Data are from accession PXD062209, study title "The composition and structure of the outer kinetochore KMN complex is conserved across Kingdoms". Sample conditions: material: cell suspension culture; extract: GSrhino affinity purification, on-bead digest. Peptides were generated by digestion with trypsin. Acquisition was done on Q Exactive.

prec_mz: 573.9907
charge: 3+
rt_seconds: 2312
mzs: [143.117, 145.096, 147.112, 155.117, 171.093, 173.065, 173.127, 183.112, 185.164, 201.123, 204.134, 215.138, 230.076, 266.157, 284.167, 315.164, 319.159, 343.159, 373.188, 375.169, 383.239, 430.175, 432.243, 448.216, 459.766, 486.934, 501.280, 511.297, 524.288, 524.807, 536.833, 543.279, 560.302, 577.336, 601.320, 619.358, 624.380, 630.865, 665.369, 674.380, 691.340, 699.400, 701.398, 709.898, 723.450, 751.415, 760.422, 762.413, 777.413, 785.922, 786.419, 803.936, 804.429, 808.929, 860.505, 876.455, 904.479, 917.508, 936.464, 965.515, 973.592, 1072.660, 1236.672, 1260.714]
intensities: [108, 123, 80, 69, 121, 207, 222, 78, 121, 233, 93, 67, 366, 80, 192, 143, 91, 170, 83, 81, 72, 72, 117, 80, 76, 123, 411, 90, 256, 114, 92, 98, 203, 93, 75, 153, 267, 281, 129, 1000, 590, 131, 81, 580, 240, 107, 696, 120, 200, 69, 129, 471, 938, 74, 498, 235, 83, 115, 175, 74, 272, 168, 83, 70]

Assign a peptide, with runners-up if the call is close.
LSTASGMVIHVLQVHK (prob. 0.99)

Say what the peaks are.
147.11: y1, 173.13: a2, 183.11: b2-H2O, 201.12: b2, 375.17: int. SGMV, 383.24: y3, 511.30: y4, 536.83: y9 2+, 624.38: y5, 630.87: y11 2+, 665.37: y12-H2O 2+, 674.38: y12 2+, 709.90: y13 2+, 723.45: y6, 751.42: y14-H2O 2+, 760.42: y14 2+, 803.94: y15 2+, 860.51: y7, 973.59: y8, 1072.66: y9, 1260.71: y11

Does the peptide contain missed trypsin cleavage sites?
No missed sites.

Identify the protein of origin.
Protein SUPPRESSOR OF FRI 4 (SUF4, Q9C5G0), residues 45 to 60; the same sequence is also encoded elsewhere (other genes: 1).